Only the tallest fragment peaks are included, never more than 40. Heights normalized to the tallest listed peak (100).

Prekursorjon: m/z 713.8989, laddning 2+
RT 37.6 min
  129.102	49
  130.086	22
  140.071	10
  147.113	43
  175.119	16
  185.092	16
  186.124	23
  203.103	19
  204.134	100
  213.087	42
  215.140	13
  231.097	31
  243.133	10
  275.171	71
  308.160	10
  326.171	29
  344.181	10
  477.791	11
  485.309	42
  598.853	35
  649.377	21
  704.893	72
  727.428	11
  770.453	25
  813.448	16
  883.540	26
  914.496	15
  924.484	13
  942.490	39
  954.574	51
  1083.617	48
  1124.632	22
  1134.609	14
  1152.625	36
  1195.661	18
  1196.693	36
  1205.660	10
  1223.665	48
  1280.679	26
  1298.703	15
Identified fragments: 147.11 = y1 +K | 204.13 = y2 +G | 275.17 = y3 +A | 485.31 = y5 +PL | 770.45 = y7 +RE | 883.54 = y8 +L | 954.57 = y9 +A | 477.79 = y9^2 | 1083.62 = y10 +E | 1196.69 = y11 +L | 598.85 = y11^2 | 649.38 = y12^2 +T | 231.10 = b2 +ET | 344.18 = b3 +L | 813.45 = b7 | 942.49 = b8 +E | 1152.63 = b10 +PL | 1223.67 = b11 +A | 1280.68 = b12 +G | 129.10 = y1-18 | 130.09 = y1-17 | 186.12 = y2-18 | 213.09 = b2-18 | 326.17 = b3-18 | 924.48 = b8-18 | 1134.61 = b10-18 | 1205.66 = b11-18 | 203.10 = a2 | 914.50 = a8 | 1124.63 = a10 | 1195.66 = a11 | 704.89 = precursor-18^2 | 215.14 = int. TL | 243.13 = int. LE
Call: ETLEALREPLAGK
Posterior probability: 0.99
Modifications: none | Elemental formula: C62H107N17O21 | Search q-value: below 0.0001 | Observed mass: 1425.783 Da | Order not shown by the fragments: P9-L10

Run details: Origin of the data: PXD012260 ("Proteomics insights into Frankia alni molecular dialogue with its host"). Organism(s): Frankia alni ACN14a. The sample: strain: ACN14a. Digestion of the proteins employed trypsin. MS instrument: Q Exactive.